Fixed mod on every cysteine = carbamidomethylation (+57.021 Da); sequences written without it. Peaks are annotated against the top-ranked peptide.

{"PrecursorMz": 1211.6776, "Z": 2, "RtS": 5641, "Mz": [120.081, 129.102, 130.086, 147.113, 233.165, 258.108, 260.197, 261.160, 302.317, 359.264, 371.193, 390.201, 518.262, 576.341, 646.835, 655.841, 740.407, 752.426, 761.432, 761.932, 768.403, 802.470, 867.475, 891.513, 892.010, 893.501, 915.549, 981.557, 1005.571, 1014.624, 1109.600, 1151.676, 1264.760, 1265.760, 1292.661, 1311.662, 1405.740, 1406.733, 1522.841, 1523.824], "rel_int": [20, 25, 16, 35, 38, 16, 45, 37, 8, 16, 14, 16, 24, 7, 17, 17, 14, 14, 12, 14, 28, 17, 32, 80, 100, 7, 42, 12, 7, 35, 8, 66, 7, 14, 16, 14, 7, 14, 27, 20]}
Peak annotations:
m/z 120.081: F immonium
m/z 233.165: a2
m/z 261.160: b2
m/z 371.193: LEQ internal
m/z 390.201: b3
m/z 518.262: b4
m/z 646.835: b11-H2O++
m/z 655.841: b11++
m/z 740.407: a6
m/z 768.403: b6
m/z 867.475: b7
m/z 1109.600: b9
m/z 1292.661: b11-H2O
m/z 1405.740: b12-H2O
m/z 1406.733: b12-NH3
m/z 1522.841: b13
Suggested sequence: FLEQIHVLENSLVLKFHTVR
Est. probability: 85%
Could also be: none found
Molecular formula: C113H180N30O29; Monoisotopic mass: 2421.3532 Da; Share of listed intensity explained: 34%; Bond coverage: 8 of 19; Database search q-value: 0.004; Precursor neutral mass: 2421.341 Da; Specificity: one end was not made by the enzyme; Residues the ladder does not order: F1-L2, I5-H6, L8-E9, N10-S11, L12-V13, L14-R20

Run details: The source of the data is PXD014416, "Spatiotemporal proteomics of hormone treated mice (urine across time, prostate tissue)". The sample was sourced from Mus musculus. Experimental condition: material: urine; treatment: untreated (before hormone pellet); time: 0 weeks. Proteins were digested with trypsin. MS instrument: Q Exactive | fragmentation: HCD.